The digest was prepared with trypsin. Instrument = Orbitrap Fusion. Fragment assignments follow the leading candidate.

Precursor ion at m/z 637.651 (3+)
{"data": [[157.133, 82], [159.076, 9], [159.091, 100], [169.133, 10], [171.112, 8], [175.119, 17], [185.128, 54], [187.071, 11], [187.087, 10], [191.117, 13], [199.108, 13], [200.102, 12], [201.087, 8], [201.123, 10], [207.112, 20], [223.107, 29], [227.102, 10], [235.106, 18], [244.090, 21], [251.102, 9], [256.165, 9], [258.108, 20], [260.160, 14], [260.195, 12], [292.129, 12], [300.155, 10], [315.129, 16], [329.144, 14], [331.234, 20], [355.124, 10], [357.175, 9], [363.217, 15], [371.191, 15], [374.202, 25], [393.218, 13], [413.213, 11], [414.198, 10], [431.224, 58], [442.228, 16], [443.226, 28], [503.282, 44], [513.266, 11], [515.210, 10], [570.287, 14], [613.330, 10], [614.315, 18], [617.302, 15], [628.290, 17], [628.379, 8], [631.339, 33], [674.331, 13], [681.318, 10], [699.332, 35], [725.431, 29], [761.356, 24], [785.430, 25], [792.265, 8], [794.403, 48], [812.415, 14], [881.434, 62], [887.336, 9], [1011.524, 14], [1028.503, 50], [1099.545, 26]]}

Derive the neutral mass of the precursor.
M = (m/z − 1.00728) × 3 = 1909.931 Da.

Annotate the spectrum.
[(157.13, "a2"), (159.08, "int(AD-CO)"), (185.13, "b2"), (187.07, "int(AD)"), (200.10, "int(AGA)"), (201.09, "int(AE)"), (207.11, "int(FS-CO)"), (223.11, "int(SY-CO)"), (235.11, "int(FS)"), (251.10, "int(SY)"), (256.17, "b3"), (258.11, "int(ADA)"), (260.20, "y2"), (292.13, "int(YQ)"), (300.16, "int(LAD)"), (315.13, "int(ADAG)"), (329.14, "int(AGAE)"), (331.23, "y3"), (357.18, "int(GDAL)"), (371.19, "b4"), (442.23, "b5"), (503.28, "y5"), (570.29, "b7"), (613.33, "y6-H2O"), (614.32, "y6-NH3"), (631.34, "y6"), (681.32, "b8-H2O"), (699.33, "b8"), (794.40, "y7"), (812.42, "b9"), (881.43, "y8"), (1028.50, "y9"), (1099.55, "y10")]

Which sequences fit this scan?
ALADAGAELAFSYQGDALK [firm, 99%]